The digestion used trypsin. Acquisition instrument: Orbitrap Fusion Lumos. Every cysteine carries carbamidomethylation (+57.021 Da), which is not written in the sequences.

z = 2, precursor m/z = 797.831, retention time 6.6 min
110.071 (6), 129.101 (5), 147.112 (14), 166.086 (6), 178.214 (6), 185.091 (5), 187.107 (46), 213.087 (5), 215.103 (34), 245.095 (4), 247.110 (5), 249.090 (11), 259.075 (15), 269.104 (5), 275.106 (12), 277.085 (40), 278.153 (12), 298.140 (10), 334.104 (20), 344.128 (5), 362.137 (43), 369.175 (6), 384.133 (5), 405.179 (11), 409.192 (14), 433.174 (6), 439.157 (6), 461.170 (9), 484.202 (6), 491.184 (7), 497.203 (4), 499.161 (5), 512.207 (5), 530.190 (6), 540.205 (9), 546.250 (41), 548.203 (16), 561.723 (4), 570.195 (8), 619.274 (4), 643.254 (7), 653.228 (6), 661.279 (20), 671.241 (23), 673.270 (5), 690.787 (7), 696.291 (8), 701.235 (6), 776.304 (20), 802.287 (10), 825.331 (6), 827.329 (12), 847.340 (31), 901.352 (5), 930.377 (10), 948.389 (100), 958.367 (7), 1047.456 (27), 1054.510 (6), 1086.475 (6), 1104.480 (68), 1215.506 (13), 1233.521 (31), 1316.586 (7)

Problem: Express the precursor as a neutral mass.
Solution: With 1.00728 as the proton mass, (m/z − 1.00728) × 2 = 1593.647 Da.

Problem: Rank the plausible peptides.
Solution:
* DVM[Oxidation]EGVTADDHMMK | 99%

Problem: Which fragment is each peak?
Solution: 110.07 immonium H; 129.10 y1-H2O+; 147.11 y1+; 187.11 a2+; 215.10 b2+; 247.11 int VM[Oxidation]; 249.09 int M[Oxidation]E-CO; 259.08 int M[Oxidation]E-H2O; 269.10 int HM; 277.09 int M[Oxidation]E; 278.15 y2+; 298.14 b3-CH4SO+; 334.10 int M[Oxidation]EG; 344.13 b3-H2O+; 362.14 b3+; 384.13 int DHM; 409.19 y3+; 433.17 int VM[Oxidation]EG; 439.16 int ADDH; 484.20 b5-CH4SO+; 491.18 b4+; 499.16 int DDHM; 530.19 b5-H2O+; 546.25 y4+; 548.20 b5+; 661.28 y5+; 690.79 y12++; 776.30 y6+; 847.34 y7+; 930.38 y8-H2O+; 948.39 y8+; 1047.46 y9+; 1086.48 y10-H2O+; 1104.48 y10+; 1215.51 y11-H2O+; 1233.52 y11+

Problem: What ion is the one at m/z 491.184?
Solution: Ion b4+ is the peak at m/z 491.184: the first 4 residues (DVME), charge 1+.

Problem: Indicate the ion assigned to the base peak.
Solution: Peak at m/z 948.389, assigned y8+: the last 8 residues (TADDHMMK), charge 1+.

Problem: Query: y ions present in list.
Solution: y1, y2, y3, y4, y5, y6, y7, y8, y9, y10, y11 and y12.